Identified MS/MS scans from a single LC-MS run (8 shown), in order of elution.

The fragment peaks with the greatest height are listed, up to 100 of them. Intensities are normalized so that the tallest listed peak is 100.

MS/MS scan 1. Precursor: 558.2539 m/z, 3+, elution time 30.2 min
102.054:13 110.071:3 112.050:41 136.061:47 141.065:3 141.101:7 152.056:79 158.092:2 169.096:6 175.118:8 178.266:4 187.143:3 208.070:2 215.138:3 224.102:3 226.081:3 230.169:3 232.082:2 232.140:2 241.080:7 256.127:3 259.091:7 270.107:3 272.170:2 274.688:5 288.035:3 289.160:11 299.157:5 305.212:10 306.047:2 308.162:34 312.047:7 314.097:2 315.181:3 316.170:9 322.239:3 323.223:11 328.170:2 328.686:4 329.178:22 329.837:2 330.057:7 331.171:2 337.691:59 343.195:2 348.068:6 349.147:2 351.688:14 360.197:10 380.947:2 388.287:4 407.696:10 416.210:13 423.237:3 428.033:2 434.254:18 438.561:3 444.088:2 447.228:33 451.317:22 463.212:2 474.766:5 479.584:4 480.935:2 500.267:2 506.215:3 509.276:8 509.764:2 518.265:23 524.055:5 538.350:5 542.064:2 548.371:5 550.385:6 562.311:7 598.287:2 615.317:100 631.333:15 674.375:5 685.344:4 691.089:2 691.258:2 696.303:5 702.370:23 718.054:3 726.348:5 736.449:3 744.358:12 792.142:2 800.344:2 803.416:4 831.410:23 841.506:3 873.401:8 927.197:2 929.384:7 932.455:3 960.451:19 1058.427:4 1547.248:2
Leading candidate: (tmtpro)-EQS(ph)AEEPASAGGR
Certainty: 0.99
Explained intensity: 42%; Bond coverage: 11 of 12; Order taken from the database: S3-A4
Peak assignments: 102.054 is Imm-E, 158.092 is y1-17, 175.118 is y1, 232.140 is y2, 256.127 is int PAS, 289.160 is y3, 299.157 is y7-18^2, 305.212 is whole tag, 308.162 is y7^2, 360.197 is y4, 434.254 is b1, 447.228 is y5, 518.265 is y6, 562.311 is b2, 598.287 is y7-17, 615.317 is y7, 631.333 is b3-98, 702.370 is b4-98, 726.348 is y8-18, 744.358 is y8, 800.344 is b4, 831.410 is b5-98, 873.401 is y9, 929.384 is b5, 960.451 is b6-98, 1058.427 is b6

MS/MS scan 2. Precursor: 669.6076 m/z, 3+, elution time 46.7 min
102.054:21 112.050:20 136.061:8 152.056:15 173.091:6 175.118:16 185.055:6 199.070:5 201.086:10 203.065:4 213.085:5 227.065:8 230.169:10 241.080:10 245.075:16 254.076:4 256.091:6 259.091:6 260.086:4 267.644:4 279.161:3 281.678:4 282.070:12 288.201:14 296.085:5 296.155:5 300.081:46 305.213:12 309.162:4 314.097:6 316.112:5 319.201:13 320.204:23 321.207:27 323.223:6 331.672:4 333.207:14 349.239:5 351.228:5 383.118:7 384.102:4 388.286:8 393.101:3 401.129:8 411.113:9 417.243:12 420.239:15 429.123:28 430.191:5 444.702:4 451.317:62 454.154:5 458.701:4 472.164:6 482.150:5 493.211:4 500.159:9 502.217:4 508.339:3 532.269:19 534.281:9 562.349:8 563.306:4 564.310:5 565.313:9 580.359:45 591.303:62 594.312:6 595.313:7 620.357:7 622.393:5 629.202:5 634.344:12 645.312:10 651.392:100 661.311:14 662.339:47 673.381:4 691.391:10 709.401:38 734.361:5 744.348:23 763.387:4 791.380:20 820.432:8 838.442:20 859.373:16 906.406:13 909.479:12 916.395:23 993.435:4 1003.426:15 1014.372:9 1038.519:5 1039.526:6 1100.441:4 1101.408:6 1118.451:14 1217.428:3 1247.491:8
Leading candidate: (tmtpro)-DNGAEDSGDT(ph)EDELR
Certainty: 0.99
Explained intensity: 35%; Bond coverage: 12 of 14; Order taken from the database: G8-T10
Peak assignments: 102.054 is Imm-E, 175.118 is y1, 260.086 is int DSG, 288.201 is y2, 305.213 is whole tag, 316.112 is int AED, 417.243 is y3, 420.239 is b1, 430.191 is y7-98^2, 458.701 is y8-98^2, 502.217 is y9-98^2, 532.269 is y4, 534.281 is b2, 563.306 is a3, 591.303 is b3, 634.344 is a4, 645.312 is b4-17, 661.311 is y5, 662.339 is b4, 744.348 is y6-98, 763.387 is a5, 791.380 is b5, 859.373 is y7-98, 906.406 is b6, 916.395 is y8-98, 993.435 is b7, 1003.426 is y9-98, 1014.372 is y8, 1101.408 is y9, 1118.451 is y10-98, 1247.491 is y11-98

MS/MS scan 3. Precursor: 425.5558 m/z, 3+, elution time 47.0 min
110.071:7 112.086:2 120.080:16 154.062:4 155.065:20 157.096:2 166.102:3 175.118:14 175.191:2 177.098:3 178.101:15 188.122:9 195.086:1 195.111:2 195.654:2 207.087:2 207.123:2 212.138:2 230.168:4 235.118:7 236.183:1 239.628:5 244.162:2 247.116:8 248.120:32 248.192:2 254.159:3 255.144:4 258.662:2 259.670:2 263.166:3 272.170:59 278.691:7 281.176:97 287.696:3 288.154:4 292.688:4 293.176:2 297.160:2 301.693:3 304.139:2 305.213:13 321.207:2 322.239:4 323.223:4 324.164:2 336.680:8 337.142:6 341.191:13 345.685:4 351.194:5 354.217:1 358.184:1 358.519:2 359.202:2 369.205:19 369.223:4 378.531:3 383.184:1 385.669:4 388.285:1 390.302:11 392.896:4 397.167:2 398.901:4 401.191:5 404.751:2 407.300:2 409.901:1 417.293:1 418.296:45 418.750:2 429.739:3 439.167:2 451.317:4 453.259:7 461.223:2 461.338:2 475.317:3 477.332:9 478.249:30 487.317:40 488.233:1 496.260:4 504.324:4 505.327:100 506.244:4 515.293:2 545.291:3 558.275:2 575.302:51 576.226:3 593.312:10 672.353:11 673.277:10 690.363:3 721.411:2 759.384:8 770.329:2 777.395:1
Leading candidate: (tmtpro)-LSPPHS(ph)PR
Certainty: 0.99
Explained intensity: 56%; Bond coverage: 7 of 7; Order taken from the database: none
Peak assignments: 110.071 is Imm-H, 112.086 is Imm-R-17, 175.118 is y1, 195.111 is int PP, 207.123 is int PH-28, 235.118 is int PH, 239.628 is y4-98^2, 254.159 is y2-18, 255.144 is y2-17, 272.170 is y2, 288.154 is y5-98^2, 305.213 is whole tag, 336.680 is y6-98^2, 337.142 is y5^2, 341.191 is y3-98, 385.669 is y6^2, 390.302 is a1, 392.896 is precursor-98^3, 418.296 is b1, 418.750 is b5^2, 439.167 is y3, 453.259 is b6-98^2, 477.332 is a2, 478.249 is y4-98, 487.317 is b2-18, 505.327 is b2, 575.302 is y5-98, 576.226 is y4, 672.353 is y6-98, 673.277 is y5, 759.384 is y7-98, 770.329 is y6

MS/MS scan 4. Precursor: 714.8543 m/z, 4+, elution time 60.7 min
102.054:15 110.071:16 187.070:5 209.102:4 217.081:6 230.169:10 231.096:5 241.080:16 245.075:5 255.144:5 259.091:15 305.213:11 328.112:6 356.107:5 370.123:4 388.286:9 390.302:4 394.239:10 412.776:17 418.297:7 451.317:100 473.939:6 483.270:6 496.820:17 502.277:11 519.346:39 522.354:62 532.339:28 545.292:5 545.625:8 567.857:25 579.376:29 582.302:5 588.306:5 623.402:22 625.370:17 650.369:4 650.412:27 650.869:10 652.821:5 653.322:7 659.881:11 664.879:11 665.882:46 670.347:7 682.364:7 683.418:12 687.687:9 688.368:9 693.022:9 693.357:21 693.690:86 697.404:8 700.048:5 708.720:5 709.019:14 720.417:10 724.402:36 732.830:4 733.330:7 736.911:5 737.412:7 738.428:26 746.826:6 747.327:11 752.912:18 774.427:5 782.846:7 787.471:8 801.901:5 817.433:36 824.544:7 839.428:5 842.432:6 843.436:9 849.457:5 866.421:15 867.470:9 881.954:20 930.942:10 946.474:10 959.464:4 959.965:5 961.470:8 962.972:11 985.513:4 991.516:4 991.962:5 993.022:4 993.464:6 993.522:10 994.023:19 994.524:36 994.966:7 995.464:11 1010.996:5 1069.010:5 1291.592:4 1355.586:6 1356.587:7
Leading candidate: (tmtpro)-SK(tmtpro)PAAADS(ph)EGEEEEDTAK(tmtpro)
Certainty: 0.99
Explained intensity: 41%; Bond coverage: 13 of 17; Order taken from the database: S1-K2, P3-A4, S8-G10
Peak assignments: 102.054 is Imm-E, 305.213 is whole tag, 412.776 is b2^2, 451.317 is y1, 496.820 is b4^2, 522.354 is y2, 532.339 is b5^2, 567.857 is b6^2, 623.402 is y3, 625.370 is b7^2, 659.881 is b8-98^2, 720.417 is y4-18, 724.402 is b9-98^2, 738.428 is y4, 752.912 is b10-98^2, 801.901 is b10^2, 817.433 is b11-98^2, 824.544 is b2, 849.457 is y5-18, 866.421 is b11^2, 867.470 is y5, 881.954 is b12-98^2, 930.942 is b12^2, 946.474 is b13-98^2, 995.464 is b13^2, 1010.996 is b14-98^2

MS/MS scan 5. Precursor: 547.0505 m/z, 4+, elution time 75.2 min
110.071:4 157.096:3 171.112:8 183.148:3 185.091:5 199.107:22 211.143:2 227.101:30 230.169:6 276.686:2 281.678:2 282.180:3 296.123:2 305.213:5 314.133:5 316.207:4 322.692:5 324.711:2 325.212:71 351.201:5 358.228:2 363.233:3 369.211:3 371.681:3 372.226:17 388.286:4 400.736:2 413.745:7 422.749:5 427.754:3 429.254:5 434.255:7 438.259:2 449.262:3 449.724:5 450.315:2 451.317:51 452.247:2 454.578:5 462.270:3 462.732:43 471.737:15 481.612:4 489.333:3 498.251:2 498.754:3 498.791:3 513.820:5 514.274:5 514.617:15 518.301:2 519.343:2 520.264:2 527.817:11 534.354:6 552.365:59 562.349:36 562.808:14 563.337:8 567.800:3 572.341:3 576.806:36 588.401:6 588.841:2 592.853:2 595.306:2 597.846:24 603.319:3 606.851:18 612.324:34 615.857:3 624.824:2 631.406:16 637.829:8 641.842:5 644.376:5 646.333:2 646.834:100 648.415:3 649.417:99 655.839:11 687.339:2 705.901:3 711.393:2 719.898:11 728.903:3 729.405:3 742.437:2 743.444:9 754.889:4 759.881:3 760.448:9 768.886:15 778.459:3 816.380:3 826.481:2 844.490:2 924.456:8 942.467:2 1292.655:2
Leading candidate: (tmtpro)-RNS(ph)VTPLASPEPTK(tmtpro)
Certainty: 0.98
Explained intensity: 76%; Bond coverage: 10 of 13; Order taken from the database: R1-S3, V4-T5
Peak assignments: 157.096 is int SP-28, 171.112 is int TP-28, 183.148 is int PL-28, 185.091 is int SP, 199.107 is int TP, 211.143 is int PL, 227.101 is int PE, 276.686 is y2^2, 282.180 is int PLA, 296.123 is int SPE-18, 305.213 is whole tag, 314.133 is int SPE, 316.207 is y3-18^2, 322.692 is b3-98^2, 325.212 is y3^2, 369.211 is int PLAS, 371.681 is b3^2, 372.226 is b4-98^2, 422.749 is b5-98^2, 429.254 is y5-18^2, 438.259 is y5^2, 451.317 is y1, 462.732 is b5-18^2, 471.737 is b5^2, 520.264 is b6^2, 527.817 is b7-98^2, 534.354 is y2-18, 552.365 is y2, 563.337 is b8-98^2, 567.800 is b7-18^2, 576.806 is b7^2, 595.306 is int PLASPE, 603.319 is b8-18^2, 606.851 is b9-98^2, 612.324 is b8^2, 631.406 is y3-18, 644.376 is b3-98, 646.834 is b9-18^2, 649.417 is y3, 655.839 is b9^2, 719.898 is b11-98^2, 743.444 is b4-98, 759.881 is b11-18^2, 760.448 is y4-18, 768.886 is b11^2, 778.459 is y4, 844.490 is b5-98, 924.456 is b5-18, 942.467 is b5, 1292.655 is b9-18

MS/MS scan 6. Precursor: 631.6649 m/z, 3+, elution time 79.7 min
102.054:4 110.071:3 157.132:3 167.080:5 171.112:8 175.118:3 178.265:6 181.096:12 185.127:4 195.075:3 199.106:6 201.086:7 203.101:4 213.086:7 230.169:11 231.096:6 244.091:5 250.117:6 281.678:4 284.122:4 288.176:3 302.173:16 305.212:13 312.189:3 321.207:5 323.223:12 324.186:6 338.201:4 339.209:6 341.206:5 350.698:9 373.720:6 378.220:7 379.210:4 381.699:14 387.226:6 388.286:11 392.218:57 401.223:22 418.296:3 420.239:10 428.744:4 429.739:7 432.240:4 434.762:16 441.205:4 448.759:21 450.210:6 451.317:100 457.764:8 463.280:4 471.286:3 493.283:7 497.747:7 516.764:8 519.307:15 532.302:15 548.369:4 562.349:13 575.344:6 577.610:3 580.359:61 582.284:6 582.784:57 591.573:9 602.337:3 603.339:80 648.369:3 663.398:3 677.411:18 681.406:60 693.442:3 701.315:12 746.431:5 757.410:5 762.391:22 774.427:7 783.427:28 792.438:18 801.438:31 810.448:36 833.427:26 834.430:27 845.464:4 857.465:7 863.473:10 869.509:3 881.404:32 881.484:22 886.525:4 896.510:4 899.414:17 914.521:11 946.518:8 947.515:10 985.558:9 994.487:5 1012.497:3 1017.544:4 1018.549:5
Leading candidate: (tmtpro)-SAS(ph)APTLAETEK(tmtpro)
Certainty: 0.95
Explained intensity: 50%; Bond coverage: 8 of 11; Order taken from the database: S1-A2, S3-A4, P5-T6
Peak assignments: 102.054 is Imm-E, 157.132 is int LA-28, 171.112 is int PT-28, 181.096 is int PT-18, 185.127 is int LA, 199.106 is int PT, 201.086 is int AE, 203.101 is int ET-28, 213.086 is int ET-18, 231.096 is int ET, 281.678 is y2-18^2, 305.212 is whole tag, 312.189 is int PTL, 341.206 is y3^2, 432.240 is y5-18^2, 451.317 is y1, 463.280 is b2, 532.302 is b3-98, 562.349 is y2-18, 580.359 is y2, 603.339 is b4-98, 663.398 is y3-18, 681.406 is y3, 701.315 is b4, 792.438 is y4-18, 801.438 is b6-98, 810.448 is y4, 863.473 is y5-18, 881.404 is b6-18, 881.484 is y5, 899.414 is b6, 914.521 is b7-98, 985.558 is b8-98, 994.487 is b7-18, 1012.497 is b7

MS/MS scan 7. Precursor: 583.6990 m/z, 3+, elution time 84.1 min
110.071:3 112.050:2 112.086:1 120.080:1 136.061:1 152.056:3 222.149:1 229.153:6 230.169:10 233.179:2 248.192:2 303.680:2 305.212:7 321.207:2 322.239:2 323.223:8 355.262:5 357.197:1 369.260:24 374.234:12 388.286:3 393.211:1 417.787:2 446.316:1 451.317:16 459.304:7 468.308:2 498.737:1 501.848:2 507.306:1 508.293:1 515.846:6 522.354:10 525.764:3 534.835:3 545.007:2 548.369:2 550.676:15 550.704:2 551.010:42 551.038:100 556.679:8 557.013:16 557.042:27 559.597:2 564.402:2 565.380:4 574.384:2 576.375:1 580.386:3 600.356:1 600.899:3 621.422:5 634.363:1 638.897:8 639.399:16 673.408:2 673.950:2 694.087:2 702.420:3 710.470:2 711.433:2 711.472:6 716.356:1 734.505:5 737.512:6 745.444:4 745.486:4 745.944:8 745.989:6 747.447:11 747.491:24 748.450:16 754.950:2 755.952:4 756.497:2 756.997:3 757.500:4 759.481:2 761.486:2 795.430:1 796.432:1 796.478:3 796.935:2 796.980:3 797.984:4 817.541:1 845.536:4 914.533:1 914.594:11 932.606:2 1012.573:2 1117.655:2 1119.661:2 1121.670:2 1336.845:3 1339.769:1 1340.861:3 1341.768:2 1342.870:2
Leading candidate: (tmtpro)-K(tmtpro)PT(ph)LVAK(tmtpro)
Certainty: 0.95
Explained intensity: 36%; Bond coverage: 6 of 6; Order taken from the database: none
Peak assignments: 305.212 is whole tag, 369.260 is b1^2, 417.787 is b2^2, 451.317 is y1, 459.304 is b3-98^2, 508.293 is b3^2, 515.846 is b4-98^2, 522.354 is y2, 551.038 is precursor-98^3, 565.380 is b5-98^2, 600.899 is b6-98^2, 621.422 is y3, 734.505 is y4, 737.512 is b1, 817.541 is b2-17, 914.594 is y6-98, 1012.573 is y6

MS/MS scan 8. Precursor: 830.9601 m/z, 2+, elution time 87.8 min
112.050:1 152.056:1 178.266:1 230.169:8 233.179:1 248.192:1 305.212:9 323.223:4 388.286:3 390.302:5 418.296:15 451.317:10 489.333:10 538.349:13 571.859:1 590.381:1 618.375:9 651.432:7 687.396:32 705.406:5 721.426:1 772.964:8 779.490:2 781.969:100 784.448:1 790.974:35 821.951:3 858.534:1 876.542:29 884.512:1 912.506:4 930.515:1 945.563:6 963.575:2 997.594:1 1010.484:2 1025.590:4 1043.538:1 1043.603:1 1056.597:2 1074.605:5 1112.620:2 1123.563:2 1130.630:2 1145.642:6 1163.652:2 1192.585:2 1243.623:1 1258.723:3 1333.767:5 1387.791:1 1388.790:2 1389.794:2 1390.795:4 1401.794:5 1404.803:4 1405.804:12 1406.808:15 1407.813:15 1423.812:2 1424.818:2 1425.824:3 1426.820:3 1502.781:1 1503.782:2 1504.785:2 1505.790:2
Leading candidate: (tmtpro)-LAES(ph)PQLSK(tmtpro)
Certainty: 0.98
Explained intensity: 63%; Bond coverage: 8 of 8; Order taken from the database: none
Peak assignments: 305.212 is whole tag, 390.302 is a1, 418.296 is b1, 451.317 is y1, 489.333 is b2, 538.349 is y2, 590.381 is a3, 618.375 is b3, 651.432 is y3, 687.396 is b4-98, 779.490 is y4, 781.969 is precursor-98^2, 784.448 is b5-98, 821.951 is precursor-18^2, 858.534 is y5-18, 876.542 is y5, 912.506 is b6-98, 945.563 is y6-98, 1010.484 is b6, 1025.590 is b7-98, 1043.538 is y6, 1074.605 is y7-98, 1112.620 is b8-98, 1123.563 is b7, 1145.642 is y8-98, 1192.585 is b8-18, 1243.623 is y8

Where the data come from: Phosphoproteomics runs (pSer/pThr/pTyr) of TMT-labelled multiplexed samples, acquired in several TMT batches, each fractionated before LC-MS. Conditions of this sample: fraction: 1. Protein cleavage by trypsin. Fragmentation: HCD.